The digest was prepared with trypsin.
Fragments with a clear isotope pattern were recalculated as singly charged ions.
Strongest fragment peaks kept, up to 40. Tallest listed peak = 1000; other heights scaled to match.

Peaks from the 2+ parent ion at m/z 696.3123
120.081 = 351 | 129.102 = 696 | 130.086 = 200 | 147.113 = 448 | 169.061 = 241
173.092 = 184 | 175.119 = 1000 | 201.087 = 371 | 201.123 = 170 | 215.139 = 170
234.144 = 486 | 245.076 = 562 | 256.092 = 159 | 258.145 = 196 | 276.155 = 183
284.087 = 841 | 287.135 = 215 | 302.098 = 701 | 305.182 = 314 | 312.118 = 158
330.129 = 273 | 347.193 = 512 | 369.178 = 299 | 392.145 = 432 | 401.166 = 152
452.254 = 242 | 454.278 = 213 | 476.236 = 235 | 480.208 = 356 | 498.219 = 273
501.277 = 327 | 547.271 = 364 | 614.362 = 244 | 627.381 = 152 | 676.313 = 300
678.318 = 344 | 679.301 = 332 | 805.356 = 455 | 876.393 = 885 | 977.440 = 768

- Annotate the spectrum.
  147.113 = y1 | 276.155 = y2 | 347.193 = y3 | 476.236 = y4 | 547.271 = y5 | 676.313 = y6 | 805.356 = y7 | 876.393 = y8 | 977.440 = y9 | 302.098 = b3 | 129.102 = y1-H2O | 130.086 = y1-NH3 | 258.145 = y2-H2O | 169.061 = b2-H2O | 284.087 = b3-H2O | 498.219 = b5-H2O | 173.092 = int. TA | 201.087 = int. AE | 215.139 = int. LT | 312.118 = int. AEE-H2O | 330.129 = int. AEE | 401.166 = int. AEEA

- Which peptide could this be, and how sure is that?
  EGDLTAEEAEAEK, probability 0.99

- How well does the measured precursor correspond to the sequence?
  theoretical_mz=696.3123; error=0.0 ppm.

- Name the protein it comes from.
  SFRICE_013700 (SFRICE_013700, A0A2H1WFM8, Spodoptera frugiperda), residues 60 to 72 (not unique: other genes encoding it, 1).